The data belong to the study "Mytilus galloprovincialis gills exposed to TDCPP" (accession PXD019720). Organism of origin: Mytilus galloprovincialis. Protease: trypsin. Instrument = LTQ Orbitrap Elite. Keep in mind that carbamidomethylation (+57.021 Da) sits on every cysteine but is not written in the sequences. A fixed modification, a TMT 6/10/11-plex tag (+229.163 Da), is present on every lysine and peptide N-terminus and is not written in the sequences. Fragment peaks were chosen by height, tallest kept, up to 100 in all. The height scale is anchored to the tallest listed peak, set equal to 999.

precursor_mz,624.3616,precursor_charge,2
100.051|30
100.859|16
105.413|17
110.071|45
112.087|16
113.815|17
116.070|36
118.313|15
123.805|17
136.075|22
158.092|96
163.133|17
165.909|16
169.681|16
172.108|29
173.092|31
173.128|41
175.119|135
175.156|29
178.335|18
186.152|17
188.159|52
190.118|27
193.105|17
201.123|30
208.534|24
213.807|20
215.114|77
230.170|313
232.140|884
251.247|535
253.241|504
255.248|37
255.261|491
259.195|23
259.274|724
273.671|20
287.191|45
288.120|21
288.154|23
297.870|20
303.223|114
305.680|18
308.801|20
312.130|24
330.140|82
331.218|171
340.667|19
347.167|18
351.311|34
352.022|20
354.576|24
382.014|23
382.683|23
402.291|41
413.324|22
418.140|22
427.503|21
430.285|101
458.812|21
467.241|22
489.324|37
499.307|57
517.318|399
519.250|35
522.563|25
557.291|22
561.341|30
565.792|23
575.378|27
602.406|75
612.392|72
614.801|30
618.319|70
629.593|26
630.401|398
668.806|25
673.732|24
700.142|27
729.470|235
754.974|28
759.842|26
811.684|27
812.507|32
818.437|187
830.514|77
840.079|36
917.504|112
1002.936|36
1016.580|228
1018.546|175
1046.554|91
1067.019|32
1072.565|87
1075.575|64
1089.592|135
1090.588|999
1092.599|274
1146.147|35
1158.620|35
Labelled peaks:
175.119 y_1+
232.140 y_2+
347.167 y_3+
519.250 y_5+
618.319 y_6+
818.437 y_8+
917.504 y_9+
331.218 b_1+
430.285 b_2+
517.318 b_3+
630.401 b_4+
729.470 b_5+
830.514 b_6+
1016.580 b_8+
158.092 y_1-NH3+
215.114 y_2-NH3+
330.140 y_3-NH3+
499.307 b_3-H2O+
612.392 b_4-H2O+
812.507 b_6-H2O+
303.223 a_1+
402.291 a_2+
489.324 a_3+
602.406 a_4+
288.120 internal-TAD
112.087 imm(R-NH3)
230.170 whole tag
Shortlist:
1) TVSIVTADGR (99%)
Mods: only the fixed ones | Error: +0.2 ppm | Bond coverage: 9 of 9 | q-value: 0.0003 | Protein's organism: Mytilus galloprovincialis | Neutral mass: 1246.709 Da